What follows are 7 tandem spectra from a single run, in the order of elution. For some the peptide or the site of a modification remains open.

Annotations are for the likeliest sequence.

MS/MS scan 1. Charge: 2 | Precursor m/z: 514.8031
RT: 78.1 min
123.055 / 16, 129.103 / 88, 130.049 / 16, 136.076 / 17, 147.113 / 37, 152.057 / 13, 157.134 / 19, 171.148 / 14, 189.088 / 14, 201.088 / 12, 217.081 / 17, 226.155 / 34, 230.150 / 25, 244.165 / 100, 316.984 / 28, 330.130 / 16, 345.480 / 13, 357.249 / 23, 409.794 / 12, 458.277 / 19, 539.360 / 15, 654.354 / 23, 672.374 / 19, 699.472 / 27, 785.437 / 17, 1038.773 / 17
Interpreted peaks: 147.113 y1+, 244.165 y2+, 357.249 y3+, 699.472 y6+, 458.277 y8++, 201.088 b2+, 330.130 b3+, 785.437 b7+, 129.103 y1-H2O+, 226.155 y2-H2O+, 654.354 b6-H2O+, 189.088 int(SE-CO), 217.081 int(SE), 230.150 int(TK)
Interpretation: [+42.0106]-ASETKILPK [high]
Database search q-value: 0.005

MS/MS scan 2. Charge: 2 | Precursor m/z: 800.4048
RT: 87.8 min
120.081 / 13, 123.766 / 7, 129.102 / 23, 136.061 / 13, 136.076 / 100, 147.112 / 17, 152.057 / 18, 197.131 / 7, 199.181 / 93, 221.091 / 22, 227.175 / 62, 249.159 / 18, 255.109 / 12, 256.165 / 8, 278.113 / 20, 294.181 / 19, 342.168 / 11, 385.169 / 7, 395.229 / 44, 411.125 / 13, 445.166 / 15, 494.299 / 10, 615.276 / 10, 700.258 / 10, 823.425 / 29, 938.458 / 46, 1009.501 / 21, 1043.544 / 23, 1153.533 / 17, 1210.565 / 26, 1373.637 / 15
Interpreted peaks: -
Interpretation: none found

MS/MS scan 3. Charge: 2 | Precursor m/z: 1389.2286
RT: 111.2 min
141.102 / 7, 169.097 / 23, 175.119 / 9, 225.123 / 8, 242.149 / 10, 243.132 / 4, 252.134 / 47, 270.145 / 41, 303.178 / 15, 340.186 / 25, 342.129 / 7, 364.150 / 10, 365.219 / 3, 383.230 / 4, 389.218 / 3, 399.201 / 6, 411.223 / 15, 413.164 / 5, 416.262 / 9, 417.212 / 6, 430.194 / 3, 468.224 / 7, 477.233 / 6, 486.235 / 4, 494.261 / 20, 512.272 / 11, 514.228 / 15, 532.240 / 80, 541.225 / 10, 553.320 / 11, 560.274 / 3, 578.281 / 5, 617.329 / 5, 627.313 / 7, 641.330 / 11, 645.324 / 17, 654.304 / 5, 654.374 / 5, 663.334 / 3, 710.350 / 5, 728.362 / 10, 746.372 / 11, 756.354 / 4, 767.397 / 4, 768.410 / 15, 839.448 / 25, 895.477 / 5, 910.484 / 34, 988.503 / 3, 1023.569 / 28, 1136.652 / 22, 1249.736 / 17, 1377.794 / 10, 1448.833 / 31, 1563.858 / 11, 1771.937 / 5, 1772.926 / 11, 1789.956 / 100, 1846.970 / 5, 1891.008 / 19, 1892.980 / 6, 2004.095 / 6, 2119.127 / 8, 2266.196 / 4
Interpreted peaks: -
Interpretation: no confident match

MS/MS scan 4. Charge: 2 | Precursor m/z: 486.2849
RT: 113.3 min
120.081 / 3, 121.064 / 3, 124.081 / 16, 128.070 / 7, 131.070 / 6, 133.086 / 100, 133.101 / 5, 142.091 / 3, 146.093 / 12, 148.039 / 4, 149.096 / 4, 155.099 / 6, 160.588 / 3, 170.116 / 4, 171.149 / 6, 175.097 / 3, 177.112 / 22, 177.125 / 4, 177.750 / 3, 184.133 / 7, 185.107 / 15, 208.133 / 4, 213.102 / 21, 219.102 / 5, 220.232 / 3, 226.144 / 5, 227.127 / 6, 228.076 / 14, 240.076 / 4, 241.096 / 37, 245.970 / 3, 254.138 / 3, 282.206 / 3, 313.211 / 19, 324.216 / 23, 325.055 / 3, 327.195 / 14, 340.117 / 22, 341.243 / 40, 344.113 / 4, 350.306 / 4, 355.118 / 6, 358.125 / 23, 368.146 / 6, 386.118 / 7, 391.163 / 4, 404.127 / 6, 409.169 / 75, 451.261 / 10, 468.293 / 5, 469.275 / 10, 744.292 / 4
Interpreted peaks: -
Interpretation: no peptide assigned

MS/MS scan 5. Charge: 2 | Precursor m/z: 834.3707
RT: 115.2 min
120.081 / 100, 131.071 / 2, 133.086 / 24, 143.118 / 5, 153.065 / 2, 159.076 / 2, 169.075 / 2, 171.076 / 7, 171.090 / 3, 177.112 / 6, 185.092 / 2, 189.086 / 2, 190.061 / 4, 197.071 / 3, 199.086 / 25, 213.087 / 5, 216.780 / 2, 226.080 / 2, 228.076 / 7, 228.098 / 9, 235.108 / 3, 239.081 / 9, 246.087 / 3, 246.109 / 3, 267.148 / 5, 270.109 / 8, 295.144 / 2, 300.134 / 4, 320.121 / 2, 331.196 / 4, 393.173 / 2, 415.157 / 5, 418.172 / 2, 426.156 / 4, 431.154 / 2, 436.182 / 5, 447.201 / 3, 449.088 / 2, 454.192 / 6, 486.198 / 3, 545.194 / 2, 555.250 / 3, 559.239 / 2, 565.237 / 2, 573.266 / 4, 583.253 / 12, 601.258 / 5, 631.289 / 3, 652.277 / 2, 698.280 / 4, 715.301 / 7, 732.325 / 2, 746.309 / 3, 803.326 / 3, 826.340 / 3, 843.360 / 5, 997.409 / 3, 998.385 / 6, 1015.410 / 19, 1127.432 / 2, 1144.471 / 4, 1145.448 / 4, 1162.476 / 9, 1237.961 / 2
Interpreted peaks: -
Interpretation: no peptide assigned

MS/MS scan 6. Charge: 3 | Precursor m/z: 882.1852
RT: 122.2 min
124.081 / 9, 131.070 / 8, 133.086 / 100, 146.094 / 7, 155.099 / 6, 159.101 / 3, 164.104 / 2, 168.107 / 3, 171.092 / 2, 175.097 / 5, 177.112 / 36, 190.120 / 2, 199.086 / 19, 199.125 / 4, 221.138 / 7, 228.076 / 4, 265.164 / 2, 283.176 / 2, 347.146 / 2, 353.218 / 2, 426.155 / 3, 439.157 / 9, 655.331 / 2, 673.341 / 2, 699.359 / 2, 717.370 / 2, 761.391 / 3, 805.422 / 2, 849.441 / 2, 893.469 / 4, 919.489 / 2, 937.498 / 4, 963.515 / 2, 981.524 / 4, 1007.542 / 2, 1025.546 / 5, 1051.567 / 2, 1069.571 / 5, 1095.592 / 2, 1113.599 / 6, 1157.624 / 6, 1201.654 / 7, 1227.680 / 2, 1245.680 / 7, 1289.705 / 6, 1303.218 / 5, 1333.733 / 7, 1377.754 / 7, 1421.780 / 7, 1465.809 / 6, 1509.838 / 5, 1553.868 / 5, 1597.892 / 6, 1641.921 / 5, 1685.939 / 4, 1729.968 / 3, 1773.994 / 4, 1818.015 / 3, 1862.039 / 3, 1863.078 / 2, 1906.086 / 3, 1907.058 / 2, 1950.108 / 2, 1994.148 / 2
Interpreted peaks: -
Interpretation: no confident match

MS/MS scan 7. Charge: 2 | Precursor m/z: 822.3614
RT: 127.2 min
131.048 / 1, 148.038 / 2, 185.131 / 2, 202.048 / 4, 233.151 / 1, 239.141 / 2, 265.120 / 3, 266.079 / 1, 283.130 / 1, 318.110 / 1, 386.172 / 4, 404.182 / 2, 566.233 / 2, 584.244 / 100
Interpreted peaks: -
Interpretation: no reliable match

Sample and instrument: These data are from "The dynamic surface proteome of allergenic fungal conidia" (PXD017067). The study profiles surface-exposed and secreted proteins of allergenic fungal conidia by trypsin shaving, comparing the Aspergillus fumigatus surface proteome across growth temperatures and germination stages, and extends the comparison to Alternaria alternata, Penicillium rubens and Cladosporium herbarum. Recorded for this sample: strain: CEA10; material: resting conidia. Proteolysis was carried out with trypsin. Measured on Q Exactive.